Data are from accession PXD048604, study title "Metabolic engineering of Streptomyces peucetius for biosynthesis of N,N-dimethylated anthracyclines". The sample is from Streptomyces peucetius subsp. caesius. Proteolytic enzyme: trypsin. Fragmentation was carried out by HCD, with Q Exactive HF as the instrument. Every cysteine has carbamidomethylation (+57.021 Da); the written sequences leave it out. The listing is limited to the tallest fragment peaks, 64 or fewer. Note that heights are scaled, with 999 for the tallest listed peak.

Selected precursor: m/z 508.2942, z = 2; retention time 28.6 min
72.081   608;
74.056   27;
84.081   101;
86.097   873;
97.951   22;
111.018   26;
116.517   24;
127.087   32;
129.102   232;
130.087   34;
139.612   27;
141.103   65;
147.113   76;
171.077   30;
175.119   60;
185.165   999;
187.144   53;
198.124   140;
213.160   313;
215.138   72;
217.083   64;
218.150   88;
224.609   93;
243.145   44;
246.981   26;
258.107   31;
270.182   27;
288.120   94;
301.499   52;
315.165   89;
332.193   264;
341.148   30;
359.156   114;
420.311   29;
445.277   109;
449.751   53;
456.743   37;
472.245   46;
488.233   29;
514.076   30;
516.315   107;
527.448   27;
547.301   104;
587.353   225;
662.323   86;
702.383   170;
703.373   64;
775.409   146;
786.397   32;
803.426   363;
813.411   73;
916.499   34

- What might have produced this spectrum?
  VLTDAAINAK
Certainty: near certain, 99%

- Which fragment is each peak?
  72.081 Imm-V; 84.081 Imm-K-NH3; 86.097 Imm-L/I; 129.102 y1-H2O; 130.087 y1-NH3; 147.113 y1; 185.165 a2; 187.144 internal-LT-CO; 213.160 b2; 215.138 internal-LT; 217.083 internal-TD; 218.150 y2; 258.107 internal-DAA; 288.120 internal-TDA; 315.165 y3-NH3; 332.193 y3; 359.156 internal-TDAA; 445.277 y4; 449.751 y9-H2O++; 516.315 y5; 587.353 y6; 702.383 y7; 786.397 y8-NH3; 803.426 y8

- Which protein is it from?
  DNA-directed RNA polymerase subunit beta' (rpoC, A0ABY6I9X6), residues 1215 to 1224.

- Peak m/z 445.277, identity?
  m/z 445.277 is labelled y4, which refers to the last 4 residues (INAK), charge 1+.

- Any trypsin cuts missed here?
  Missed sites: 0.